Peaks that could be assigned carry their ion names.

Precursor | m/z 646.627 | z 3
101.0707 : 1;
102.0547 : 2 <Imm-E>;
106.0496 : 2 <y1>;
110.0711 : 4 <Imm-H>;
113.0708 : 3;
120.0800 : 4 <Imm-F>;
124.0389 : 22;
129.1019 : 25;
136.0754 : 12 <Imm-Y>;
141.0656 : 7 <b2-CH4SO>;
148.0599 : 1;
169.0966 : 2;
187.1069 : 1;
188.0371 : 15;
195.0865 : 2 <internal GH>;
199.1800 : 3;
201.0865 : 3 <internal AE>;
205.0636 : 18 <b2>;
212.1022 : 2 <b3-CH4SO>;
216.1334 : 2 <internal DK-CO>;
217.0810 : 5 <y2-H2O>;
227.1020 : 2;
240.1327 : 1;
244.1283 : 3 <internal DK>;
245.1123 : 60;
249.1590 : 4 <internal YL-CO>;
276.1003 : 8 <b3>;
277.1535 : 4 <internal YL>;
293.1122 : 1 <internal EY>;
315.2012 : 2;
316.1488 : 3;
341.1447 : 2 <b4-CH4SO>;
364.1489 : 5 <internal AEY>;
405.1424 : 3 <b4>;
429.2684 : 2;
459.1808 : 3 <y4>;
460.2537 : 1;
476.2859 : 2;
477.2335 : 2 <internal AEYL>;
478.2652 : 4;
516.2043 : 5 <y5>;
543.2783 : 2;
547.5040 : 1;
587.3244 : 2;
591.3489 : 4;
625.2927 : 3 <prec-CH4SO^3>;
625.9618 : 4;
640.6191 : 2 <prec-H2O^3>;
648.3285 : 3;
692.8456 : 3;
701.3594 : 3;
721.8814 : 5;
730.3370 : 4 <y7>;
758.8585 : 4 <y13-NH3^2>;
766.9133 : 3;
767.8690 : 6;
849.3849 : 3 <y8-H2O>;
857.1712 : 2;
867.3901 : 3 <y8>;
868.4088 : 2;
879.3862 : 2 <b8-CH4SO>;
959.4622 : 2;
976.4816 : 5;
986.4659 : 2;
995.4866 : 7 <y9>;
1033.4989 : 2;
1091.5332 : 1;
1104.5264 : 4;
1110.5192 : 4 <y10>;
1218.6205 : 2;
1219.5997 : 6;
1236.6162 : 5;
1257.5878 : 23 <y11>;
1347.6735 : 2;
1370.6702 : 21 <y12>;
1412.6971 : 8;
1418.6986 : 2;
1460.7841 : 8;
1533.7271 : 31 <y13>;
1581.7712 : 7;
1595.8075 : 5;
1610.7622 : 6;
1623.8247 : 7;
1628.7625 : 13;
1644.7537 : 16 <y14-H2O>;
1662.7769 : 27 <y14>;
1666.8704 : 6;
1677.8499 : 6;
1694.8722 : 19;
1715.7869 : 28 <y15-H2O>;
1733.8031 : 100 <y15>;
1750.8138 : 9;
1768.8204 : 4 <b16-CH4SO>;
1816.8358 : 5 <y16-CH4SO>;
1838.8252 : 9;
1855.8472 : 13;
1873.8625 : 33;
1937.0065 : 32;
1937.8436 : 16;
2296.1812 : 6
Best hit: GM(+15.99)AEYLFDKHTLGHSES
Estimated probability: 99%
Close rivals: none
Monoisotopic mass: 1936.8625 Da | Share of listed intensity explained: 48% | Backbone bonds with an ion: 12 of 16 | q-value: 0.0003 | Precursor neutral mass: 1936.859 Da | Residues the ladder does not order: G1-M2, T11-L12, H14-E16

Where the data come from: In terms of species, the sample is from Bos taurus. The workflow contained no protease digestion step.